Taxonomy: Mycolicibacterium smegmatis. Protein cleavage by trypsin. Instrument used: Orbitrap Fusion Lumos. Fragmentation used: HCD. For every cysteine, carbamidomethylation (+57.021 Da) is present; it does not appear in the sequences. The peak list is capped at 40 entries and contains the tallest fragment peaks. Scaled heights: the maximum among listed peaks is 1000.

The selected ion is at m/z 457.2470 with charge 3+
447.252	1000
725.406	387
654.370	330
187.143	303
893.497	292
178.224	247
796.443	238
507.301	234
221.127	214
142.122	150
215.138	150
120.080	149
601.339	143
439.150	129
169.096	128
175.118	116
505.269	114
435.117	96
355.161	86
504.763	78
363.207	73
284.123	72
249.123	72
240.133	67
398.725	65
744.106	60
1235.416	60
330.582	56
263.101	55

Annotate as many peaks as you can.
175.12 [y1 +R] | 507.30 [y4 +GFK] | 654.37 [y5 +F] | 725.41 [y6 +A] | 363.21 [y6^2] | 796.44 [y7 +A] | 398.73 [y7^2] | 893.50 [y8 +P] | 447.25 [y8^2] | 504.76 [y9^2 +D] | 215.14 [b2 +LT] | 187.14 [a2] | 169.10 [internal PA] | 221.13 [internal TF-28] | 240.13 [internal PAA] | 249.12 [internal TF] | 263.10 [internal FD] | 284.12 [internal DPA] | 355.16 [internal DPAA] | 120.08 [imm(F)]

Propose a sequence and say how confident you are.
LTFDPAAFGFKR
Assignment confidence: 99%

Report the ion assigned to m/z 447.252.
The peak at m/z 447.252 comes from y8^2, that is, the last 8 residues (PAAFGFKR), charge 2+.